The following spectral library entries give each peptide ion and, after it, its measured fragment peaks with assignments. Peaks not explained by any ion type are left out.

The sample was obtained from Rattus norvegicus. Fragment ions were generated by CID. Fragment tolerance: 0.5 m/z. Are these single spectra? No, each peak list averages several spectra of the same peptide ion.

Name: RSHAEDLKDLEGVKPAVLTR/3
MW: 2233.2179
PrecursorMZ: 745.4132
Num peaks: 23
471.10 14 y9^2
581.40 10 b5
592.20 46 y11^2
648.10 19 b11^2
649.60 14 y12^2
656.50 100 y6
657.50 36 y6 M+1
696.40 50 b6
697.40 17 b6 M+1
726.20 43 b13^2
770.30 25 y14^2
784.60 35 y7
785.60 15 y7 M+1
790.20 29 b14^2
809.40 19 b7
883.60 9 y8
937.50 12 b8
940.60 32 y9
941.60 15 y9 M+1
1052.50 31 b9
1053.50 15 b9 M+1
1069.60 10 y10
1294.60 10 b11
Chance of being right: 99%

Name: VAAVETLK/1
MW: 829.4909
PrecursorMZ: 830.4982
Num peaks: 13
343.20 10 y3-H2O
361.20 75 y3
362.30 10 y3 M+1
470.30 7 b5
473.30 10 y4-NH3
490.30 16 y4
589.40 16 y5
643.40 10 y6-NH3
660.40 37 y6
661.40 11 y6 M+1
731.40 13 y7
812.40 89 precursor-H2O
813.40 100 precursor-NH3
Chance of being right: 99%